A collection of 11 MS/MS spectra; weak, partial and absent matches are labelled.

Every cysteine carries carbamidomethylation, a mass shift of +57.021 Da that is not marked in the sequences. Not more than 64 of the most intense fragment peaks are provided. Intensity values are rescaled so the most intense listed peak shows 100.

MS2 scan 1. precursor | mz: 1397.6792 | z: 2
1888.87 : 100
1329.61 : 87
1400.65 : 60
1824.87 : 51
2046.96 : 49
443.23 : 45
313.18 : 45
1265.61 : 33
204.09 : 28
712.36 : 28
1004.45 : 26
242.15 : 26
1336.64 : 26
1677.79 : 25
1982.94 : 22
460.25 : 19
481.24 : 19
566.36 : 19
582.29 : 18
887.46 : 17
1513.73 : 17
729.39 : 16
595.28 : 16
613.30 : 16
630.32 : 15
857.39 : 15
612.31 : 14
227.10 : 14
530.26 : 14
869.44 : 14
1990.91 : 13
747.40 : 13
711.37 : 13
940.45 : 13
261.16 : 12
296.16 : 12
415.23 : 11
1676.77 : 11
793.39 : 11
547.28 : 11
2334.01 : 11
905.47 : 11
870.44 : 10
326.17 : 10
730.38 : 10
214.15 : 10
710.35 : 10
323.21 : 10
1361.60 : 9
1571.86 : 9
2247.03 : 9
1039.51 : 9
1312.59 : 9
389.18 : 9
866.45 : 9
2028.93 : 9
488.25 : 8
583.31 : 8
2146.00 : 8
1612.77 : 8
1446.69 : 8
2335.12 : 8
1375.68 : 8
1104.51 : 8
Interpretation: QLAFSTVGTPDYIAPEVFM[Oxidation]QTGYNK at M+1
Estimated confidence: 99%
Alternative assignments: n/a
Share of listed intensity explained: 77%; Protein's organism: Homo sapiens; Neutral mass: 2793.344 Da (M+1 peak); Residues the ladder does not order: Q1-L2, G8-T9, P10-D11, P15-V17, G22-Y23, N24-K25
What each peak is:
1888.87 : 100 = y16
1329.61 : 87 = y11
1400.65 : 60 = y12
1824.87 : 51 = y16-CH4SO
2046.96 : 49 = y18
443.23 : 45 = b4-NH3
313.18 : 45 = b3
1265.61 : 33 = y11-CH4SO
204.09 : 28 = ?
712.36 : 28 = ?
1004.45 : 26 = y8
242.15 : 26 = b2
1336.64 : 26 = y12-CH4SO
1677.79 : 25 = y14 isotope
1982.94 : 22 = y18-CH4SO
460.25 : 19 = b4
481.24 : 19 = y4
566.36 : 19 = ?
582.29 : 18 = y5
887.46 : 17 = b9-H2O
1513.73 : 17 = y13
729.39 : 16 = b7-H2O
595.28 : 16 = ?
613.30 : 16 = ?
630.32 : 15 = b6-H2O
857.39 : 15 = y7
612.31 : 14 = ?
227.10 : 14 = int PE
530.26 : 14 = b5-NH3
869.44 : 14 = ?
1990.91 : 13 = ?
747.40 : 13 = b7
711.37 : 13 = ?
940.45 : 13 = y8-CH4SO
261.16 : 12 = y2
296.16 : 12 = b3-NH3
415.23 : 11 = ?
1676.77 : 11 = y14
793.39 : 11 = y7-CH4SO
547.28 : 11 = b5
2334.01 : 11 = ?
905.47 : 11 = b9
870.44 : 10 = ?
326.17 : 10 = int PEV
730.38 : 10 = b7-NH3
214.15 : 10 = a2
710.35 : 10 = y6
323.21 : 10 = ?
1361.60 : 9 = ?
1571.86 : 9 = ?
2247.03 : 9 = y20
1039.51 : 9 = y9-CH4SO
1312.59 : 9 = y11-NH3
389.18 : 9 = ?
866.45 : 9 = ?
2028.93 : 9 = y18-H2O
488.25 : 8 = ?
583.31 : 8 = ?
2146.00 : 8 = y19
1612.77 : 8 = ?
1446.69 : 8 = b14-H2O
2335.12 : 8 = ?
1375.68 : 8 = b13-H2O
1104.51 : 8 = ?

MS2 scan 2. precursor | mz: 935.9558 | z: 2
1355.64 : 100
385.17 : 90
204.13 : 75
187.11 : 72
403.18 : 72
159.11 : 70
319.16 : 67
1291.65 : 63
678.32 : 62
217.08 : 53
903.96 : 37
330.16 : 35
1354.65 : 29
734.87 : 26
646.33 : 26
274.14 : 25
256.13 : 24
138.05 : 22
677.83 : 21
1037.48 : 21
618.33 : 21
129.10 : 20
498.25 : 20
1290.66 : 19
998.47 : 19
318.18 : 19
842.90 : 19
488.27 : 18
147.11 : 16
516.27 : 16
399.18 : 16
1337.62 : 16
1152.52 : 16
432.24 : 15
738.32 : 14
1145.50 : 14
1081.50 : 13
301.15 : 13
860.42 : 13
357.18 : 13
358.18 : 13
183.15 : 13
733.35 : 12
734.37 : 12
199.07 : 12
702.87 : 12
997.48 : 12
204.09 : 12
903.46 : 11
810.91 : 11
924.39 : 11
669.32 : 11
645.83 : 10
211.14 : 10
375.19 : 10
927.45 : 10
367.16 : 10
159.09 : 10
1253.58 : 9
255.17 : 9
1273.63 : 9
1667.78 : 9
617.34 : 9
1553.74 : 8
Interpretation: no reliable match
Neutral mass: 1869.897 Da

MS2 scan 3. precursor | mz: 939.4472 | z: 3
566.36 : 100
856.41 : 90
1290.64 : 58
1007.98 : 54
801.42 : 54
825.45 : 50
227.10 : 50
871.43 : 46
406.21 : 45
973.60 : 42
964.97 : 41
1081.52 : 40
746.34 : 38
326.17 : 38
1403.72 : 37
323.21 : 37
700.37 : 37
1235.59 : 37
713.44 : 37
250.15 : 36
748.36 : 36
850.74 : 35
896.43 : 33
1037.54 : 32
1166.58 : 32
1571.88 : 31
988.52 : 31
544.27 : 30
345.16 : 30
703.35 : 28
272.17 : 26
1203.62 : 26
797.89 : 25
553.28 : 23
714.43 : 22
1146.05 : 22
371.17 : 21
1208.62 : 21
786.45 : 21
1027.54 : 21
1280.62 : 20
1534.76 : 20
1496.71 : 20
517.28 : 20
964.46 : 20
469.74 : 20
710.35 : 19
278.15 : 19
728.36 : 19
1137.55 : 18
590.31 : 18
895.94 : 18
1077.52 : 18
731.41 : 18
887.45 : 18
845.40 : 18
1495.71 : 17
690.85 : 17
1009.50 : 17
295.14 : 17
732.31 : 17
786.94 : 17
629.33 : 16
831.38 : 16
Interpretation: unassigned
Neutral mass: 2815.320 Da

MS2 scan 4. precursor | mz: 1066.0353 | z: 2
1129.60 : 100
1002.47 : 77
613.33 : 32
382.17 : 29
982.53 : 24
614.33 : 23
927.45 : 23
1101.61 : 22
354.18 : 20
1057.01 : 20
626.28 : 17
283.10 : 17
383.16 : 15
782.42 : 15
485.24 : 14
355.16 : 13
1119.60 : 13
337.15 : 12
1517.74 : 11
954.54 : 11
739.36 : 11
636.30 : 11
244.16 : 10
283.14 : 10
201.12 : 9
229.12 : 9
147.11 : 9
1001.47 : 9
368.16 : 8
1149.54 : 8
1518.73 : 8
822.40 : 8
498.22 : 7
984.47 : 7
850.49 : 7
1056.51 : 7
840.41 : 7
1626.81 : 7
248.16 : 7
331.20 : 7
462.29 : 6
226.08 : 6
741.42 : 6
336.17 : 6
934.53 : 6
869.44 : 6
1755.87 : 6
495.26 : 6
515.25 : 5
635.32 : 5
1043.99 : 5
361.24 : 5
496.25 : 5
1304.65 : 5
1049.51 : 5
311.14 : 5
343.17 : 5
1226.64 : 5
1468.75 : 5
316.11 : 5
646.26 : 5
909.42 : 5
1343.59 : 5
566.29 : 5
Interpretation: unassigned
Neutral mass: 2130.056 Da

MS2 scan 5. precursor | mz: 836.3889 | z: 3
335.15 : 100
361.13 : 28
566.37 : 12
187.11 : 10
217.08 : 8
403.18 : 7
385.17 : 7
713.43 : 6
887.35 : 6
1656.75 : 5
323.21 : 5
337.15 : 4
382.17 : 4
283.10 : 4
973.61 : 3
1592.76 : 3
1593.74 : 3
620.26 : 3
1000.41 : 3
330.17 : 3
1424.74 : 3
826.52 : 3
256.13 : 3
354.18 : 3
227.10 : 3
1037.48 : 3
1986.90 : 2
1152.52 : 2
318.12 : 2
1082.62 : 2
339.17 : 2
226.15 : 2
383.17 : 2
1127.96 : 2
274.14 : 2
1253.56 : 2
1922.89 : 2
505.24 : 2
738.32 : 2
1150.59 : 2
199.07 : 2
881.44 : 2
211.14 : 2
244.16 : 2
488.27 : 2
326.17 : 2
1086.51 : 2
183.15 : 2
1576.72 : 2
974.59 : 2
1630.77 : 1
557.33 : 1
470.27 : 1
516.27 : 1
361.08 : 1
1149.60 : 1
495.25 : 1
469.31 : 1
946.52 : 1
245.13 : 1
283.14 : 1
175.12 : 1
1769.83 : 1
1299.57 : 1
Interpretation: no peptide assigned
Neutral mass: 2506.145 Da

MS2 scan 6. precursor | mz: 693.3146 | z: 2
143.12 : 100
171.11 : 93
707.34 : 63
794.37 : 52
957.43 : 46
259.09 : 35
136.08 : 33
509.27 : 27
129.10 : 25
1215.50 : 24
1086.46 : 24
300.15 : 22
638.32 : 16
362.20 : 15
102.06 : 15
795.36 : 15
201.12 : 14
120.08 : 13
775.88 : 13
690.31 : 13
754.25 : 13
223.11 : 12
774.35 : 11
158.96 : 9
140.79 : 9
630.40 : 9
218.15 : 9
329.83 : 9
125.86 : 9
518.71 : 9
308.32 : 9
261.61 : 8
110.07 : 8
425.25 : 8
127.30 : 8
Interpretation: [Acetyl]-KEEYSM[Oxidation]PKCR
Estimated confidence: 98%
Alternative assignments: n/a
Share of listed intensity explained: 65%; Neutral mass: 1384.615 Da; Residues the ladder does not order: M6-R10
What each peak is:
143.12 : 100 = a1
171.11 : 93 = b1
707.34 : 63 = y5
794.37 : 52 = y6
957.43 : 46 = y7
259.09 : 35 = int EE
136.08 : 33 = immonium Y
509.27 : 27 = ?
129.10 : 25 = ?
1215.50 : 24 = y9
1086.46 : 24 = y8
300.15 : 22 = b2
638.32 : 16 = ?
362.20 : 15 = ?
102.06 : 15 = immonium E
795.36 : 15 = ?
201.12 : 14 = ?
120.08 : 13 = ?
775.88 : 13 = ?
690.31 : 13 = y5-NH3
754.25 : 13 = ?
223.11 : 12 = ?
774.35 : 11 = ?
158.96 : 9 = ?
140.79 : 9 = ?
630.40 : 9 = ?
218.15 : 9 = ?
329.83 : 9 = ?
125.86 : 9 = ?
518.71 : 9 = ?
308.32 : 9 = ?
261.61 : 8 = ?
110.07 : 8 = ?
425.25 : 8 = ?
127.30 : 8 = ?

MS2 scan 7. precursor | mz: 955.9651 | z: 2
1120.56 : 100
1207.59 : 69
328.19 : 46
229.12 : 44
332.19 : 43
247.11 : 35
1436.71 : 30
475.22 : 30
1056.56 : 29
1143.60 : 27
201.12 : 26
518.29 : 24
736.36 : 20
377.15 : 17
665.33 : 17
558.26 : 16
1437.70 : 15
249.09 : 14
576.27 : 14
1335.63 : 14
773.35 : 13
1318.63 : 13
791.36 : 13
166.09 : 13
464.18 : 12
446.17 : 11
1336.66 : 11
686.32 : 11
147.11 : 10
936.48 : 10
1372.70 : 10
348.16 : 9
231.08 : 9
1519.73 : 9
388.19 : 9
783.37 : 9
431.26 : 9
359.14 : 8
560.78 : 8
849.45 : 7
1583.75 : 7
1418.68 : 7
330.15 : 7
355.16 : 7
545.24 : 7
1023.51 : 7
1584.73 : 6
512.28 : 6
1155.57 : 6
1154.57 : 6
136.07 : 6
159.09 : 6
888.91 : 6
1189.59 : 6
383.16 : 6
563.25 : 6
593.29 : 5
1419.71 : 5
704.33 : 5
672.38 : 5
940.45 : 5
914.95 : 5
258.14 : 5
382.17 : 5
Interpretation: unknown
Neutral mass: 1909.916 Da

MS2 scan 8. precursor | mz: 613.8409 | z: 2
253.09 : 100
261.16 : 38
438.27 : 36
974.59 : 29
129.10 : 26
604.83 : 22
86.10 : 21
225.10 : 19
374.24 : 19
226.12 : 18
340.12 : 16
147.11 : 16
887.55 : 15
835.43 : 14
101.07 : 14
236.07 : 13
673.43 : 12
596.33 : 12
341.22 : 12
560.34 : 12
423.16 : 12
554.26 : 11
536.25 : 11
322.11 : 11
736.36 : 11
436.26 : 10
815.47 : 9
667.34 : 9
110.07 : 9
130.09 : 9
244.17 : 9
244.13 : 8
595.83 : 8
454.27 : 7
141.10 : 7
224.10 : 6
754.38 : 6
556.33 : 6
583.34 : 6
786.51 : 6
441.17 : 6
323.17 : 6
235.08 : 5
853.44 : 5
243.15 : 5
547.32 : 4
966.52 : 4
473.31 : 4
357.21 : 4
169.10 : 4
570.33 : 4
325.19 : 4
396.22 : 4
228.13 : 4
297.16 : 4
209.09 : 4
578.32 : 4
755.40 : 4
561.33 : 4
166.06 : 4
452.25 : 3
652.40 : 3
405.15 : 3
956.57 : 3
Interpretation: not identified
Neutral mass: 1225.667 Da

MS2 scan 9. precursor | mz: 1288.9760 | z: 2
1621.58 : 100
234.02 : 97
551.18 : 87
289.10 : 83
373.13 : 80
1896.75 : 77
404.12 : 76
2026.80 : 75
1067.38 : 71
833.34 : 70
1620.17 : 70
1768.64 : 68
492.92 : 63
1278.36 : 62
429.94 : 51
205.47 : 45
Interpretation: unassigned
Neutral mass: 2575.937 Da

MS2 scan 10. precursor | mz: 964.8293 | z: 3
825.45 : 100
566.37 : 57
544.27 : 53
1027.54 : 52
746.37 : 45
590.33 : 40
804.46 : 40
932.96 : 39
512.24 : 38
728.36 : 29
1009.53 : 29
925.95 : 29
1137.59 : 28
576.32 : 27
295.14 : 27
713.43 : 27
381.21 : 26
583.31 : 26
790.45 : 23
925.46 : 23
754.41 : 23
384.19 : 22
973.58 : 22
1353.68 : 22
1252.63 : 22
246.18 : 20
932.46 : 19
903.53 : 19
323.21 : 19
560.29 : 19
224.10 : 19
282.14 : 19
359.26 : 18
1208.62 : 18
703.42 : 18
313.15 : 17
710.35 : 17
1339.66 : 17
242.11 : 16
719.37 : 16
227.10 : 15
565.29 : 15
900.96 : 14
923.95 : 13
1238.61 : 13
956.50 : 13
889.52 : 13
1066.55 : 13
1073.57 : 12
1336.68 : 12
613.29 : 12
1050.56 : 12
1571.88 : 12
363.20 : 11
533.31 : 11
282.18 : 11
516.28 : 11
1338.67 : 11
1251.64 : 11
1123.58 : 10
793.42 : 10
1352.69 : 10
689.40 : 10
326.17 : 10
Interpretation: unidentified
Neutral mass: 2891.466 Da

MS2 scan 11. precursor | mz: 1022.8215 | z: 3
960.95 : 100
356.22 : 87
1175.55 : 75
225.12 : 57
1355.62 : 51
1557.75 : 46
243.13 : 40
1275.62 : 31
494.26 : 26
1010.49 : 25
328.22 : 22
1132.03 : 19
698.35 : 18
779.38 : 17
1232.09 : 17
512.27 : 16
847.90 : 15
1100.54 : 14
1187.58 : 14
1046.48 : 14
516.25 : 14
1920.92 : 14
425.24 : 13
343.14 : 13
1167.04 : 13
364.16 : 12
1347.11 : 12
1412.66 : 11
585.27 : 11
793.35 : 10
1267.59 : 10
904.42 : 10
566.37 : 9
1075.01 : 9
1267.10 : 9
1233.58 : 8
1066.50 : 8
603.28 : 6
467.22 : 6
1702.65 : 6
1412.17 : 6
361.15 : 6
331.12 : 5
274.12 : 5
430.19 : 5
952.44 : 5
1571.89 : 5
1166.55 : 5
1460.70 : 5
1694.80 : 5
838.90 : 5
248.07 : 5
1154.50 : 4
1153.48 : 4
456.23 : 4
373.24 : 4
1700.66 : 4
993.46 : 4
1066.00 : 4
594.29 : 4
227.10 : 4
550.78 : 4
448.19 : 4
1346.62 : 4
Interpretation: none found
Neutral mass: 3065.443 Da

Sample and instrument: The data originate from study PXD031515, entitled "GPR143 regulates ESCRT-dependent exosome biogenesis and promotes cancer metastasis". The origin of the sample is Homo sapiens. The measurements were made on Q Exactive.